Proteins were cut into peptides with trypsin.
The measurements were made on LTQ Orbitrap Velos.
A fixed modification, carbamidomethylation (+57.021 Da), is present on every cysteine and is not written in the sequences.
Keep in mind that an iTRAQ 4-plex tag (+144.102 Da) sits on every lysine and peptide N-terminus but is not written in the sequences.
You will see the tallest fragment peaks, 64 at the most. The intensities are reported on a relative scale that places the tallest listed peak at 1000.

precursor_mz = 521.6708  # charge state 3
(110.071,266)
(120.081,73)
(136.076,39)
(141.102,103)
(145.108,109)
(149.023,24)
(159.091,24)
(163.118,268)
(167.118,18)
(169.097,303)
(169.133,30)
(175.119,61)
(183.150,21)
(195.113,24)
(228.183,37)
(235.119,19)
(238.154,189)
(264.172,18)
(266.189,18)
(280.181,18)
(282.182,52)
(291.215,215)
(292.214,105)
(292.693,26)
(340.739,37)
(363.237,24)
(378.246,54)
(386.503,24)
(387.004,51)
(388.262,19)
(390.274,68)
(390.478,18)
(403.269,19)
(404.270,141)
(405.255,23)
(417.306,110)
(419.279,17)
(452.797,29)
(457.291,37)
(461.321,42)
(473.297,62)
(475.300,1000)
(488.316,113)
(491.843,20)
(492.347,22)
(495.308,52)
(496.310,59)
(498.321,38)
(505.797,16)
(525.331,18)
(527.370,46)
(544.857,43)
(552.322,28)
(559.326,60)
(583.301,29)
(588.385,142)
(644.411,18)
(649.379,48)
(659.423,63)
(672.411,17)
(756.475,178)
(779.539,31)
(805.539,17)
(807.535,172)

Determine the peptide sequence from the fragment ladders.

The neutral mass of the precursor (m/z 521.6708, 3+) is 1561.991 Da.

Series: y; read from: C-terminus; start: water plus a proton (19.018):
y1 291.215: +272.197 = K(+144.10)
y2 378.246: +87.031 = S
y3 475.300: +97.054 = P
y4 588.385: +113.085 = L/I
y5 659.423: +71.038 = A
y6 756.475: +97.052 = P
From the end of the y ladder to the whole peptide (MH+): 806.52 = an open gap

Reading from the N-terminal end, the b series starts at a proton (1.007):
b1 417.306: +416.299 = K(+144.10) with the terminal +144.10
b 807.535: +390.229 = an open gap

These steps get as far as K[gap 390.229]PALPSK, leaving the gaps open. Leu and Ile weigh the same, so both are written L.

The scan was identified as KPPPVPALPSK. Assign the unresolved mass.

PPPV weighs 390.227, for the gap of 390.229.
The peptide's calculated mass is 1561.992 Da.

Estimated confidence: 99%
Peak identities:
  141.10 internal-PA-28
  167.12 internal-PP-28
  169.10 internal-PA
  195.11 internal-PP
  238.15 y_3^2+
  282.18 internal-PAL
  291.22 y_1
  378.25 y_2
  404.27 b_5^2+
  417.31 b_1
  452.80 b_6^2+
  457.29 y_3-18
  475.30 y_3
  488.32 b_7^2+
  525.33 y_9^2+
  544.86 b_8^2+
  559.33 internal-PPPVPA
  588.39 y_4
  659.42 y_5
  756.48 y_6
  779.54 a_5
  807.54 b_5